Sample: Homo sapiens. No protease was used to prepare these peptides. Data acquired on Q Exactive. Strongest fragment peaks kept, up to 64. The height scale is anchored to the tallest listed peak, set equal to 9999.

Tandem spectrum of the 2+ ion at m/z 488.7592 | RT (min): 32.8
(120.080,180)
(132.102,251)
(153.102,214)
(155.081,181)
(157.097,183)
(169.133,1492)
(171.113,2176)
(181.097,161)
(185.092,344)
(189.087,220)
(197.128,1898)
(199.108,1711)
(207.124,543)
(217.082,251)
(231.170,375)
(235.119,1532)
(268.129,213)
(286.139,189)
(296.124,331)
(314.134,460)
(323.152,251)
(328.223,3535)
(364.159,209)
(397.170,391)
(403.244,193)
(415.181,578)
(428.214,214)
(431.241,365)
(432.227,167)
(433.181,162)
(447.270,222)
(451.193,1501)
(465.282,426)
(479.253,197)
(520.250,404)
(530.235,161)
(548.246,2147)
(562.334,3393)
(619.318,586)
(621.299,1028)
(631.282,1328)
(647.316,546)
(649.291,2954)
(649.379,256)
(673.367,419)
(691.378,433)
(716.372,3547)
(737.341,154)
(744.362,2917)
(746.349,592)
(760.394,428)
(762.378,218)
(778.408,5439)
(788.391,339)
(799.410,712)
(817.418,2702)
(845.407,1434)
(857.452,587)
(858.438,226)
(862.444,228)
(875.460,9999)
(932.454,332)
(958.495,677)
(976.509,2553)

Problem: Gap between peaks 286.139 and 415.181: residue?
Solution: A gap of 129.042 fits glutamate (E), residue mass 129.043.

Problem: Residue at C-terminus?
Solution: Leucine or isoleucine, symbol L/I.

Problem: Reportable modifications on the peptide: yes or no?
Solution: No modifications to list.

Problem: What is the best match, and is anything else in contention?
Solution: TPSEPHPVL (prob. 99%)

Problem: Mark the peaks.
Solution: {"y8": 875.460, "y7": 778.408, "y3": 328.223, "y5": 562.334, "b6": 649.291, "a8": 817.418, "parent": 976.509, "a2": 171.113, "PSEPH internal": 548.246, "PV internal": 197.128, "b2": 199.108, "PH internal": 235.119, "SEPH internal": 451.193, "PV-CO internal": 169.133, "b8": 845.407, "b6-H2O": 631.282, "a6": 621.299, "b7": 746.349, "y8-H2O": 857.452, "b4": 415.181, "PH-CO internal": 207.124, "PSE internal": 314.134, "y6": 691.378, "y7-H2O": 760.394, "y4": 465.282, "y6-H2O": 673.367, "b4-H2O": 397.170, "y2": 231.170, "PHPV internal": 431.241, "PS internal": 185.092, "PSE-H2O internal": 296.124, "SE internal": 217.082, "y1": 132.102, "y4-H2O": 447.270, "SE-CO internal": 189.087, "b3-H2O": 268.129, "EPH internal": 364.159, "b3": 286.139, "PS-CO internal": 157.097, "b2-H2O": 181.097}

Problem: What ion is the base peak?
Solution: The peak at m/z 875.460 is y8: the last 8 residues (PSEPHPVL), charge 1+.